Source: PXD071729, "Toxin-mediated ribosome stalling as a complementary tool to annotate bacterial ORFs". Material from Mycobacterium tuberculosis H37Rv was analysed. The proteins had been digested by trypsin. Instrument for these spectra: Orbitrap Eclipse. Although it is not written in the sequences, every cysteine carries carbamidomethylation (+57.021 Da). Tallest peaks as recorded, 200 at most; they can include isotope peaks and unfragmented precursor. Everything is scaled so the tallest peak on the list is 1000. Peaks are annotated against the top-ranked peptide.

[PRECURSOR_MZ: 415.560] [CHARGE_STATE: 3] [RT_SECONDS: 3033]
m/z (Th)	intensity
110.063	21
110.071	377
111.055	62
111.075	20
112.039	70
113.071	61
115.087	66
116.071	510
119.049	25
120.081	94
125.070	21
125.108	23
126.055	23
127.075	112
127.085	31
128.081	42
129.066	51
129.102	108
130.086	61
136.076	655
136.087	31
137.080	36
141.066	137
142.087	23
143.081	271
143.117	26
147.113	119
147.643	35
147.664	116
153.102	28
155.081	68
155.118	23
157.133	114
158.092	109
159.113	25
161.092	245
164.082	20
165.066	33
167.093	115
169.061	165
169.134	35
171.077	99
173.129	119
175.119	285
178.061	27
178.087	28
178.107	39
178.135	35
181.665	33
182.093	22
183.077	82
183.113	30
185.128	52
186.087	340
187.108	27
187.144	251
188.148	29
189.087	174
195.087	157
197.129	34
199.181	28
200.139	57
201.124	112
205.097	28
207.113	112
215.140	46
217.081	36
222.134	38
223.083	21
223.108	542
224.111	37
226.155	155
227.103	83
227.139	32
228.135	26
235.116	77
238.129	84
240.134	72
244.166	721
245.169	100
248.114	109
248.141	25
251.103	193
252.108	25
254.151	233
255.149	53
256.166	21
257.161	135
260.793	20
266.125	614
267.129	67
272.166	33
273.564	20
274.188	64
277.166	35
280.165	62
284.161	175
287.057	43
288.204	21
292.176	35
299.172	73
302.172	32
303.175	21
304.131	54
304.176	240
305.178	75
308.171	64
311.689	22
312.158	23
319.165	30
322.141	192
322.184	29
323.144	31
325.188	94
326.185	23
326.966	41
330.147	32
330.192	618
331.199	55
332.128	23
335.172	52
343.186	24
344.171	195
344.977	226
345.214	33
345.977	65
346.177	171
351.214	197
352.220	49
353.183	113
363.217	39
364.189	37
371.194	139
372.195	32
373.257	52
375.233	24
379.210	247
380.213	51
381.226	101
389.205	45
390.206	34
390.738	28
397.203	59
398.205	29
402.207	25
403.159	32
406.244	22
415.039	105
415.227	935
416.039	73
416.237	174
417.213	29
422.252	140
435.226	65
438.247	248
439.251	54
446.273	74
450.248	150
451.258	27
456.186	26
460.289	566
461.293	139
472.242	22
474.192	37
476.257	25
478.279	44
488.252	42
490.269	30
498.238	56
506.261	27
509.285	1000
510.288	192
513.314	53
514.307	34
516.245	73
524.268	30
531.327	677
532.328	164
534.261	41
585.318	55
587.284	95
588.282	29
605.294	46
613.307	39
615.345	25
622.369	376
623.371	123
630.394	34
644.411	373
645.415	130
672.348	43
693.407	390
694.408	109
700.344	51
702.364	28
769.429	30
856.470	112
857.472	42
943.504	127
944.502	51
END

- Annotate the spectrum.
  147.113,y1
244.166,y2
381.226,y3
438.247,y4
509.285,y5
255.149,y5(2+)
622.369,y6
311.689,y6(2+)
693.407,y7
856.470,y8
943.504,y9
189.087,b2
302.172,b3
389.205,b4
129.102,y1-18
130.086,y1-17
226.155,y2-18
227.139,y2-17
363.217,y3-18
171.077,b2-18
284.161,b3-18
371.194,b4-18
534.261,b5-18
605.294,b6-18
161.092,a2
256.166,int. AIA
266.125,int. AGH
304.131,int. SYA-18
322.141,int. SYA
346.177,int. LSY-18
364.189,int. LSY
379.210,int. IAGH
435.226,int. LSYA
110.071,imm H
136.076,imm Y
111.075,imm H isotope
137.080,imm Y isotope
245.169,y2 isotope
267.129,int. AGH isotope
323.144,int. SYA isotope
372.195,b4-18 isotope
380.213,int. IAGH isotope
439.251,y4 isotope
510.288,y5 isotope
623.371,y6 isotope
694.408,y7 isotope
857.472,y8 isotope
944.502,y9 isotope

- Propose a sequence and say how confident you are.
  {"STLSYAIAGHPK": "99%"}

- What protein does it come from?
  Probable conserved ATP-binding protein ABC transporter (Rv1463, O53154), residues 50 to 61.

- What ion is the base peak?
  m/z 509.285 is assigned as y5, that is, the last 5 residues (AGHPK), charge 1+.

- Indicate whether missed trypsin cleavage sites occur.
  Missed sites: 0.